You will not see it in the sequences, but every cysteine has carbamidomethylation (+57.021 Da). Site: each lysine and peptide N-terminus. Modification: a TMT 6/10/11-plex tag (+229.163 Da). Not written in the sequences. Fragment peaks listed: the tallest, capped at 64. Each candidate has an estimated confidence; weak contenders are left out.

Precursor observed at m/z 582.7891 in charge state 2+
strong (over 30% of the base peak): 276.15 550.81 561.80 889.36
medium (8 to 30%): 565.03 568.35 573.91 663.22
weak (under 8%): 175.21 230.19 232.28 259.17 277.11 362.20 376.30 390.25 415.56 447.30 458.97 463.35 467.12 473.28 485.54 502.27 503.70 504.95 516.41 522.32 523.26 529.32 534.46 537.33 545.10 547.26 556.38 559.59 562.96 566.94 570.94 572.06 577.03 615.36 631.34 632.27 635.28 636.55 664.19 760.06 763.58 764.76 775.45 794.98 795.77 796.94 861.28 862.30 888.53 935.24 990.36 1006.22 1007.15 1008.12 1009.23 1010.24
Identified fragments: y(1) 175.21 | y(2)-NH3 259.17 | y(2) 276.15 | a(1) 362.20 | b(1) 390.25 | y(4) 502.27 | parent-H2O++ 573.91 | y(5) 615.36 | a(3) 635.28 | b(3) 663.22 | b(3) 13C 664.19 | y(6) 775.45 | b(5) 889.36 | b(6) 990.36
Rank 1: CCIPETR (high, 99%)
Modifications: only the fixed ones; Formula: C44[13C]4H82N13[15N]O15S2; Monoisotopic mass: 1163.5630 Da; Error: +0.6 ppm; Intensity explained: 39%; Backbone bonds with an ion: 5 of 6; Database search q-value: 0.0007; Source protein: Neurolysin, mitochondrial (NLN, Q9BYT8); Protein positions: 255-261; Measured neutral mass: 1163.564 Da; Residues whose order the peaks leave open: P4-E5

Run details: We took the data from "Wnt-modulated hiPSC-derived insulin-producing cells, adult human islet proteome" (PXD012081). The biological material was derived from Homo sapiens. Experimental condition: run type: fraction series; material: hiPSC-derived pancreatic endocrine cells and adult pancreatic islets (mixed in TMT pool); extract: basic pH reversed-phase peptide fraction. The digest was prepared with trypsin. Fragmentation was carried out by CID, with Orbitrap Fusion as the instrument. Low-resolution MS/MS; allow 0.5 m/z on fragment masses.